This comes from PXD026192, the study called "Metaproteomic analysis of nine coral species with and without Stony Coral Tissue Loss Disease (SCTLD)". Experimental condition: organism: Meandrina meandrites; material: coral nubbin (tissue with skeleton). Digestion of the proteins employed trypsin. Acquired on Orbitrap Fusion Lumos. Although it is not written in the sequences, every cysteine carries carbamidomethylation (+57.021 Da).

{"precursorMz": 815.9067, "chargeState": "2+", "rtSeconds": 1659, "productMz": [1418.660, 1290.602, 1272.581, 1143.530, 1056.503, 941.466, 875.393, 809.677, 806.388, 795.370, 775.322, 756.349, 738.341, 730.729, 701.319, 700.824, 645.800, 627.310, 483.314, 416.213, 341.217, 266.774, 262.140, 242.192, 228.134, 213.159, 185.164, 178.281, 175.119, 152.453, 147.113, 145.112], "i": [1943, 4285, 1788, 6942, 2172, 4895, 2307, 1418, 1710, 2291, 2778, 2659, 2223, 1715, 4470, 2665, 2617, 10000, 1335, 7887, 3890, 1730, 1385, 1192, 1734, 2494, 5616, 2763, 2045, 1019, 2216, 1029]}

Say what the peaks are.
627.310: y6 | 416.213: y4 | 1143.530: y11 | 185.164: a2 | 941.466: y9 | 701.319: y13-NH3 2+ | 1290.602: y12 | 341.217: b3 | 700.824: y13-H2O 2+ | 756.349: y7 | 645.800: y12 2+ | 213.159: b2 | 738.341: y7-H2O | 147.113: y1 | 1056.503: y10 | 1418.660: y13 | 1272.581: y12-H2O | 228.134: int(VQ) | 262.140: y2

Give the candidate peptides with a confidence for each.
IVQFSDGKEPNPGDK
P(correct): 0.99

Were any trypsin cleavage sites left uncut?
The number of missed sites is 1: after K8.

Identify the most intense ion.
At m/z 627.310: y6, corresponding to the last 6 residues (PNPGDK), charge 1+.

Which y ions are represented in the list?
y1, y2, y4, y6, y7, y9, y10, y11, y12 and y13.